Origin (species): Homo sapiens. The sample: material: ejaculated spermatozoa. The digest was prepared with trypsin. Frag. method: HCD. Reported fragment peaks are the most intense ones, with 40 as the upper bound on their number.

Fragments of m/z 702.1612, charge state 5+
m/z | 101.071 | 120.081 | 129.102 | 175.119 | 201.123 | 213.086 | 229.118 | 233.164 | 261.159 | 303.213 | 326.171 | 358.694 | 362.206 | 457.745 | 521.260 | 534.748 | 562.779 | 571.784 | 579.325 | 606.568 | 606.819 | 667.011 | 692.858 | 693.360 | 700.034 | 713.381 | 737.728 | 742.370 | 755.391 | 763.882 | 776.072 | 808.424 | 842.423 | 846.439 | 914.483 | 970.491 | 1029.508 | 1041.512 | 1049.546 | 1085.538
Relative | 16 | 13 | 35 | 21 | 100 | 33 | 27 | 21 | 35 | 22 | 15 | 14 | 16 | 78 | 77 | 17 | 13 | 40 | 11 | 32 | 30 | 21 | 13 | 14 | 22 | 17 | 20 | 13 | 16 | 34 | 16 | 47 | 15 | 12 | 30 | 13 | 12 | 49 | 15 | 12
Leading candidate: DINKLEEQNPDIVSEKKPATEVDPTHFEKR, probability 99%
Modified residues: none; Formula: C152H244N42O53; Error: +0.2 ppm; Intensity explained: 59%; Species: Homo sapiens
Peak assignments: y1 at 175.119 | y2 at 303.213 | y4 at 579.325 | y5 2+ at 358.694 | y7 at 914.483 | y7 2+ at 457.745 | y8 at 1029.508 | y13 2+ at 763.882 | y17 3+ at 667.011 | y18 2+ at 1049.546 | y18 3+ at 700.034 | y19 3+ at 737.728 | y20 3+ at 776.072 | y21 3+ at 808.424 | y22 3+ at 846.439 | b2 at 229.118 | b6 at 713.381 | b7 at 842.423 | b18 3+ at 693.360 | a2 at 201.123 | internal PD at 213.086 | internal PDI at 326.171 | imm. Q at 101.071 | imm. F at 120.081